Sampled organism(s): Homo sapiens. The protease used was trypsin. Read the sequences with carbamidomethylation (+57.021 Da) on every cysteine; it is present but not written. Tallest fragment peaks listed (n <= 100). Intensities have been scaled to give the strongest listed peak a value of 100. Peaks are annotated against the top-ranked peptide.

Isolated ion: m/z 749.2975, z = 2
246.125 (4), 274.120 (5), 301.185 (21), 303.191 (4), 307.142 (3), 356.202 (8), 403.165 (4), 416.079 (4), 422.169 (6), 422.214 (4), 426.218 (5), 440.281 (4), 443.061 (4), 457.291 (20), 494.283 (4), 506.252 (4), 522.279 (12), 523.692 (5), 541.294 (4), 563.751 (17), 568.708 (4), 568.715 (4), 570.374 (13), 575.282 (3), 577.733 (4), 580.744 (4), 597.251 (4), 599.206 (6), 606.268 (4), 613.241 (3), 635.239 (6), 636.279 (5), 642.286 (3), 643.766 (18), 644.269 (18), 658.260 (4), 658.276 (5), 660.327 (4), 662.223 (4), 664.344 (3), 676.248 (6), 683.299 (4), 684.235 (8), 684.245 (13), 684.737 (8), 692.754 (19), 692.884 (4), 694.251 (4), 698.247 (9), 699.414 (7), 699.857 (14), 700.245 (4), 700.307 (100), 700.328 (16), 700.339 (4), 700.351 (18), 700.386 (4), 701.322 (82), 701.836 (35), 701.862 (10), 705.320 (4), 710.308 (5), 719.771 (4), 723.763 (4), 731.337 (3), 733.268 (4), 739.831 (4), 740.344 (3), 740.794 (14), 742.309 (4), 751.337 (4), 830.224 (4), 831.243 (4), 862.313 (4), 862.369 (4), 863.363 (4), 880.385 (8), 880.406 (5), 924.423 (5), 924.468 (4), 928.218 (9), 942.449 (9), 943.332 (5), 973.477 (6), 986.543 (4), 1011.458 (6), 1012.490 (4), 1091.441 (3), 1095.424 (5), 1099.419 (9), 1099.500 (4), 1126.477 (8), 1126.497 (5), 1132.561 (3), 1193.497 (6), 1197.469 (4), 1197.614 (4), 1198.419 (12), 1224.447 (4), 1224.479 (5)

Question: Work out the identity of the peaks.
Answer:
- precursor-H3PO4^2, 700.307
- y3, 301.185
- y4, 457.291
- y10^2, 692.754
- y10-H3PO4^2+i, 644.269
- y10-H3PO4^2, 643.766
- y9-H3PO4^2, 563.751
- precursor-NH3^2, 740.794
- y10-NH3^2, 684.245
- y5, 570.374
- y7, 942.449
- b6, 928.218
- b8-H3PO4, 1099.419
- y6, 699.414
- b10^2, 676.248
- b8^2, 599.206
- y8-H3PO4, 1011.458
- b7-H3PO4, 943.332
- y9, 1224.479
- y9-H3PO4, 1126.497
- b2, 274.120
- y7-H2O, 924.423
- int. CDS[Phospho], 443.061
- a2, 246.125
- y8-H2O, 1091.441

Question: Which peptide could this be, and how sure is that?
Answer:
  LCDS[Phospho]Y[Phospho]EIRPGK, firm, 99%